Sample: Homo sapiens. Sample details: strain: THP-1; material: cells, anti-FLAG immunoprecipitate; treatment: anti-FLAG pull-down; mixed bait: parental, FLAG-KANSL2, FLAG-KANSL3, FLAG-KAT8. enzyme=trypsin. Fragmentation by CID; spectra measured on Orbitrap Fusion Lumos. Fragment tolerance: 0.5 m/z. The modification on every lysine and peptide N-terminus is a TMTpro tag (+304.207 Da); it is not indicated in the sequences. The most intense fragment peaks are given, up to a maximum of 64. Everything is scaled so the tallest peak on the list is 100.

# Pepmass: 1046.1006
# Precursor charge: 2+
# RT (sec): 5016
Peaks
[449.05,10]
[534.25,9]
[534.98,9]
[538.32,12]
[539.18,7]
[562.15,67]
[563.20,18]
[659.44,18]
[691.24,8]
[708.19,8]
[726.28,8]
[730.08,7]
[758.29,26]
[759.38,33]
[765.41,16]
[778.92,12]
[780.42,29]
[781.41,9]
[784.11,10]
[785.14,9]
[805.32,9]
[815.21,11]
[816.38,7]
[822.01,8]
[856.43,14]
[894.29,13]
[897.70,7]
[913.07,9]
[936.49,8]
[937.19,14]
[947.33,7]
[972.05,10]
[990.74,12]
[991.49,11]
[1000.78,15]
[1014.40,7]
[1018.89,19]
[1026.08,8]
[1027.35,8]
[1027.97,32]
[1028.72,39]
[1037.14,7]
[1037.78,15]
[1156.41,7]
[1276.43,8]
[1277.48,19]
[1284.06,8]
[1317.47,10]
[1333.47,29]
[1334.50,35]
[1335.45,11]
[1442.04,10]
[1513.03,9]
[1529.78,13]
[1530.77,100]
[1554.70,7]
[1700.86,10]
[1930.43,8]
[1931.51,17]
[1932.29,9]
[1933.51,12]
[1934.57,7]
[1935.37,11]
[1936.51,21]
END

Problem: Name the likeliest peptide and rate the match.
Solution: SGLPVGPENGVELSK, probability 99%

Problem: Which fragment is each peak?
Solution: {"b2": 449.05, "a3": 534.25, "y2": 538.32, "b3": 562.15, "b3 isotope": 563.20, "b4": 659.44, "b5": 758.29, "y12^2": 765.41, "y4": 780.42, "y4 isotope": 781.41, "b6": 815.21, "b6 isotope": 816.38, "y13^2": 822.01, "b7-H2O": 894.29, "y6": 936.49, "p-H2O^2": 1037.14, "y9": 1276.43, "y10": 1333.47, "y12": 1529.78}

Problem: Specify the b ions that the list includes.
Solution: b2, b3, b4, b5 and b6.